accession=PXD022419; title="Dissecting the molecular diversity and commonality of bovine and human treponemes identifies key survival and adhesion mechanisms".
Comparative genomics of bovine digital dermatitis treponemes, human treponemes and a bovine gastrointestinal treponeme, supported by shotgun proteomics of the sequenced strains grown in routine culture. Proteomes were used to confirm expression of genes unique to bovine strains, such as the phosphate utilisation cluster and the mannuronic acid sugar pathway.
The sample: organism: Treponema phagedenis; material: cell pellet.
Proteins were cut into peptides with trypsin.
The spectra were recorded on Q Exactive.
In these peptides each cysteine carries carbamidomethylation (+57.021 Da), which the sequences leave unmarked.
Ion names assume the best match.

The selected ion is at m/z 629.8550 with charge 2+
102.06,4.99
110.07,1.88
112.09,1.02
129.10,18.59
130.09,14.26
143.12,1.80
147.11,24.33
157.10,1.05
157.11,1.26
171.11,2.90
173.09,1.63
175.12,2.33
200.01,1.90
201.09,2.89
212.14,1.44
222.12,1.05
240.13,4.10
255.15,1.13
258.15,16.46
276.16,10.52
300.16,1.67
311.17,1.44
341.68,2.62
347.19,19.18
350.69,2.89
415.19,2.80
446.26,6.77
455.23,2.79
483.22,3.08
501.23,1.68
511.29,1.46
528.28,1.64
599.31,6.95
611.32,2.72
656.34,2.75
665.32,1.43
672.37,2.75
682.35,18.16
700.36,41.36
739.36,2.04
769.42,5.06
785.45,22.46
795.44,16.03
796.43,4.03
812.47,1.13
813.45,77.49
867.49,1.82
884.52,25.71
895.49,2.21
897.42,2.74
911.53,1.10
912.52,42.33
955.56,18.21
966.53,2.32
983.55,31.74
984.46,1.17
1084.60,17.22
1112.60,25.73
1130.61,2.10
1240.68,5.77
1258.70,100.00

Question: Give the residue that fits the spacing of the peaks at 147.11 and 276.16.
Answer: The gap is 129.05, which matches glutamate (E), residue mass 129.04.

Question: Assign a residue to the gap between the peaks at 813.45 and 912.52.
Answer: Difference 99.07, in line with valine (V) (residue mass 99.07).

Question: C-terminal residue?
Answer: Lysine, K.

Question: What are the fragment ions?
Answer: 102.06 immonium E, 112.09 immonium R-NH3, 129.10 y1-H2O, 130.09 y1-NH3, 143.12 internal-VA-CO, 147.11 y1, 171.11 internal-VA, 173.09 internal-AT, 201.09 internal-AE, 258.15 y2-H2O, 276.16 y2, 300.16 internal-VAE, 341.68 b6-H2O²⁺, 347.19 y3, 350.69 b6²⁺, 415.19 b3, 446.26 y4, 528.28 b4, 599.31 b5, 672.37 a6, 682.35 b6-H2O, 700.36 b6, 785.45 a7, 795.44 b7-H2O, 796.43 b7-NH3, 813.45 b7, 884.52 a8, 895.49 b8-NH3, 912.52 b8, 955.56 a9, 966.53 b9-NH3, 983.55 b9, 1084.60 a10, 1112.60 b10, 1258.70 parent

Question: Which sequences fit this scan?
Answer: REELATIVAEK
Assignment confidence: very strong

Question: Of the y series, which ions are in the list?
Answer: y1, y2, y3 and y4.

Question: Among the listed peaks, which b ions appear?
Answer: b3, b4, b5, b6, b7, b8, b9 and b10.

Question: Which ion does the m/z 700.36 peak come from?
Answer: You are looking at b6 at m/z 700.36, which corresponds to the first 6 residues (REELAT), charge 1+.

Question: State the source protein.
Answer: Galactoside ABC transporter permease (mglC, A0A0B7GQ93, Treponema phagedenis), residues 170 to 180.